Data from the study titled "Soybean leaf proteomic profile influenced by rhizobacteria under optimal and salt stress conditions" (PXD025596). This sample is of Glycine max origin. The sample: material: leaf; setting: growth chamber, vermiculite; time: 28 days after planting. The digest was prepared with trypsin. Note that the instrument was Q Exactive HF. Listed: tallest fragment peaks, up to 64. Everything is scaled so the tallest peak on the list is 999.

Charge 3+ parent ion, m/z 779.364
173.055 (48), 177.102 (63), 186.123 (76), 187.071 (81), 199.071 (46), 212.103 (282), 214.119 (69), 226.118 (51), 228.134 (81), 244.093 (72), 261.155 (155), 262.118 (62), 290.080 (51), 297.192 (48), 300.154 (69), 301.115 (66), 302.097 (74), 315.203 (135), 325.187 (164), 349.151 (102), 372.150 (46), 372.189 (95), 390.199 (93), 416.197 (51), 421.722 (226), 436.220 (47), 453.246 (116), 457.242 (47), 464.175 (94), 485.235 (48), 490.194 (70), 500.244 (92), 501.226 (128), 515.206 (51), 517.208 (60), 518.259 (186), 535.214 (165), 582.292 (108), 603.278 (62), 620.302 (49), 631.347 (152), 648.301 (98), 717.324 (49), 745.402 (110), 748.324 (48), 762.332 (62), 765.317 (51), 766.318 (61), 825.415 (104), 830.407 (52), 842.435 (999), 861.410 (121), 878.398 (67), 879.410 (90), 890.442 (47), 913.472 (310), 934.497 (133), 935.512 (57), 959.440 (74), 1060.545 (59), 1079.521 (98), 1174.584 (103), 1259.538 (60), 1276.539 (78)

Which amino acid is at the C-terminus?
Lysine, symbol K.

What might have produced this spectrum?
1) YGQDAINVGDEGGFAPNIQENK - 99%

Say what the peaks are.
[(173.06, "int GD"), (186.12, "int NV-28"), (187.07, "int DA"), (212.10, "int PN"), (214.12, "int NV"), (228.13, "int IN"), (244.09, "int QD"), (261.16, "y2"), (262.12, "int GGF"), (300.15, "int DAI"), (301.12, "int GQD"), (302.10, "int GDE"), (325.19, "int PNI"), (349.15, "b3"), (372.15, "int QEN"), (372.19, "y3-18"), (390.20, "y3"), (421.72, "y7(2+)"), (453.25, "int PNIQ"), (457.24, "y8(2+)"), (464.18, "b4"), (485.24, "int NIQE"), (500.24, "y4-18"), (501.23, "y4-17"), (517.21, "b5-18"), (518.26, "y4"), (535.21, "b5"), (582.29, "int PNIQE"), (620.30, "a6"), (631.35, "y5"), (648.30, "b6"), (825.42, "y7-17"), (842.44, "y7"), (861.41, "b8"), (913.47, "y8"), (1060.55, "y9"), (1174.58, "y11"), (1276.54, "b13")]

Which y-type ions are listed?
y2, y3, y4, y5, y7, y8, y9 and y11.

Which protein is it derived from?
phosphopyruvate hydratase (LOC547752, I1NAI7), residues 205 to 226; the same sequence is also encoded elsewhere (other genes: 1).